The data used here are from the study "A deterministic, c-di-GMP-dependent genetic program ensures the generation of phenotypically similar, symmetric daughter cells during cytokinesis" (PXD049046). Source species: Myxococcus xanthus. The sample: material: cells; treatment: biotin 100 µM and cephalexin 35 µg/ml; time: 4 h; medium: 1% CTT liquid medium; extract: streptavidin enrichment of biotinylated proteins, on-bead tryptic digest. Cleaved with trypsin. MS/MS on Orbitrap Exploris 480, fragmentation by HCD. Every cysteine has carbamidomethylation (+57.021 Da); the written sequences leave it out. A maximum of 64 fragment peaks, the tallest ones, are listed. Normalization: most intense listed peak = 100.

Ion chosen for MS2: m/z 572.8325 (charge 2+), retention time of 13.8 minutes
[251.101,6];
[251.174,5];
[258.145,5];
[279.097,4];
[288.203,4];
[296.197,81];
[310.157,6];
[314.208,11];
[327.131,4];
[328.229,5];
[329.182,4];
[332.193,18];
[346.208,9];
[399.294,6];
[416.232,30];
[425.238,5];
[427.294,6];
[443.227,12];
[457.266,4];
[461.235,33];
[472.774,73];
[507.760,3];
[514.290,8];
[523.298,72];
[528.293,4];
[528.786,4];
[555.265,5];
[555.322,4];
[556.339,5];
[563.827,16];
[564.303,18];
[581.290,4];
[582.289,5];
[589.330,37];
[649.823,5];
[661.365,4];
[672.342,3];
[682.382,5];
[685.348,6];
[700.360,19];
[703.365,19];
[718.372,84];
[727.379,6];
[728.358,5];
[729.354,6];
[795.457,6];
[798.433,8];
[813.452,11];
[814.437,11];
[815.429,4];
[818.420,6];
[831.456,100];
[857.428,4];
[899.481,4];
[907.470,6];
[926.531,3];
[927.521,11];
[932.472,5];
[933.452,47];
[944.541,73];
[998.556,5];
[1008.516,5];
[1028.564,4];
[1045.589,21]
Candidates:
#1 VTLLEKENAK 0.99
Modifications: none | Monoisotopic mass: 1143.6499 Da | Explained intensity: 75% | Precursor neutral mass: 1143.650 Da | Peptide ends: one end was not made by the enzyme | Residues the ladder does not order: none
What each peak is: 258.145 int(EK), 296.197 b3-H2O, 314.208 b3, 332.193 y3, 399.294 a4, 416.232 y7^2, 427.294 b4, 443.227 y4-H2O, 457.266 int(TLLE), 461.235 y4, 472.774 y8^2, 514.290 y9-H2O^2, 523.298 y9^2, 556.339 b5, 563.827 precursor-H2O^2, 589.330 y5, 700.360 y6-H2O, 718.372 y6, 795.457 b7-H2O, 813.452 y7-H2O, 814.437 y7-NH3, 831.456 y7, 926.531 y8-H2O, 927.521 b8, 944.541 y8, 998.556 b9, 1028.564 y9-NH3, 1045.589 y9